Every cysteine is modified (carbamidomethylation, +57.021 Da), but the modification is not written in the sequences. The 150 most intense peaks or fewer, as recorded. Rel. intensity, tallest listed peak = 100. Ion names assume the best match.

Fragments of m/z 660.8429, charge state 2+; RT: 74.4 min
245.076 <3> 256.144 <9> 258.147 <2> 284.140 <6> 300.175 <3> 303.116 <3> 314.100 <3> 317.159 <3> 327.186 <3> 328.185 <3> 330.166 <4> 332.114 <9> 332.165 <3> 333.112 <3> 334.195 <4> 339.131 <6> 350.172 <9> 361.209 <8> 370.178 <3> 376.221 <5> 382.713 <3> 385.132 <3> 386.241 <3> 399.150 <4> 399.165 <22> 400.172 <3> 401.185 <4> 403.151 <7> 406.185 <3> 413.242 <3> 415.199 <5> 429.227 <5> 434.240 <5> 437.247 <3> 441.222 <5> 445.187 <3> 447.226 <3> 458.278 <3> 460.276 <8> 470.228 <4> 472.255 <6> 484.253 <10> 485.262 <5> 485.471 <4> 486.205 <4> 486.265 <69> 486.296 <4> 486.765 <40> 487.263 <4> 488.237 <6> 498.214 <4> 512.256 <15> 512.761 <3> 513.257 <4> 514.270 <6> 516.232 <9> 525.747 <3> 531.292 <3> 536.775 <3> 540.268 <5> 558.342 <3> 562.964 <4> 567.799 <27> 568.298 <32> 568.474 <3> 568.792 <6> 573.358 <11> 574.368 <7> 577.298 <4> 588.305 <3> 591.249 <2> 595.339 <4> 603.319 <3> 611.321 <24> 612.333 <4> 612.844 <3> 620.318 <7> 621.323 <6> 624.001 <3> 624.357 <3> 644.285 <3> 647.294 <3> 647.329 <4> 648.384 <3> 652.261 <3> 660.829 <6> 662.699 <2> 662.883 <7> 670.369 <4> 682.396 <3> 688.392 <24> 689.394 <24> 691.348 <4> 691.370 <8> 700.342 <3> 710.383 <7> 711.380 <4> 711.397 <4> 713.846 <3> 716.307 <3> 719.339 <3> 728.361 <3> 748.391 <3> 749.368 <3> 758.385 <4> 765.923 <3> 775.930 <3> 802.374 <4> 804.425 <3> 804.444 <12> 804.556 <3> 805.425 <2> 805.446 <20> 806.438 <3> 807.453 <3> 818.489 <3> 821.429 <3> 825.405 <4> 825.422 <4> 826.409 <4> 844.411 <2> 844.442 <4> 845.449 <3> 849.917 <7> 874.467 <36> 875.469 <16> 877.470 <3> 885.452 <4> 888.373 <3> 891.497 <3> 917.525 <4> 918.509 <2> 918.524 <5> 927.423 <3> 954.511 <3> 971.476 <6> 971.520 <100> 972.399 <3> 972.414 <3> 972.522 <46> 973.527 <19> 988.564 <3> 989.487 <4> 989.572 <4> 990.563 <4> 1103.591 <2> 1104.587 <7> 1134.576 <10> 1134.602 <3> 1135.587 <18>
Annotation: 361.209 y3, 460.276 y4, 573.358 y5, 688.392 y6, 874.467 y7, 971.520 y8, 486.265 y8 2+, 1134.576 y9, 567.799 y9 2+, 350.172 b3, 447.226 b4, 429.227 y7-NH3 2+, 332.165 b3-H2O, 328.185 DIV internal, 399.165 PWD internal, 415.199 WDI internal, 514.270 WDIV internal, 611.321 PWDIV internal, 400.172 PWD internal M+1, 486.765 y8 2+ M+1, 487.263 y8 2+ M+2, 568.298 y9 2+ M+1, 875.469 y7 M+1, 972.522 y8 M+1, 973.527 y8 M+2
ID: SVYPWDIVVDK - 0.99
Modified residues: none; Mass error: -3.7 ppm; Explained intensity: 49%; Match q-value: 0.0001; Residues the ladder does not order: S1-V2, V9-K11
Apparently also in the isolation window: SEDALIAWTWK/2 at m/z 660.33, with 434.240 y3, 516.232 b5, 620.318 y4, 804.444 y6, 917.525 y7, 988.564 y8, 1103.591 y9

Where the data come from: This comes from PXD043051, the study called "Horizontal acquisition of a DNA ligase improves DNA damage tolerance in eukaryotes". The sample was prepared from Adineta vaga. The sample: material: whole animal soluble protein extract. Digestion of the proteins employed trypsin. Instrument | timsTOF Pro.